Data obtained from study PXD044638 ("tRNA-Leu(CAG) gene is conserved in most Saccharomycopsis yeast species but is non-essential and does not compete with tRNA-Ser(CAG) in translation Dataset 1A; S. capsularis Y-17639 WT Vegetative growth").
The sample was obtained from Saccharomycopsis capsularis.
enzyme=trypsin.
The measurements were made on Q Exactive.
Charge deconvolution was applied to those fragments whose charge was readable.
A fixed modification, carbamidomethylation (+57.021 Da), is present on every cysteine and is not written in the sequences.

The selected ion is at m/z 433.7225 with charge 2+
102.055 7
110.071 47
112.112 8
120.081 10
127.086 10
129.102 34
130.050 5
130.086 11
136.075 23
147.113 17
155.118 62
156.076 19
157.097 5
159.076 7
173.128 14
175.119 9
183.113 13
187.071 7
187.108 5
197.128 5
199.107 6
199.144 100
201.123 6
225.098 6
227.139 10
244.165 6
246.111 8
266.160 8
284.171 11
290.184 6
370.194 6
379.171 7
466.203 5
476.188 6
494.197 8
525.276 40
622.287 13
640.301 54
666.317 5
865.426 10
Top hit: (+26.02)-TVDGPSHK (80%)
Labelled peaks: 199.144 [a2], 640.301 [y6], 110.071 [imm. H], 525.276 [y5], 129.102 [y1-18], 147.113 [y1], 622.287 [y6-18], 284.171 [y2], 130.086 [y1-17], 227.139 [b2], 266.160 [y2-18], 379.171 [GPSH internal], 225.098 [SH internal], 370.194 [y7^2+]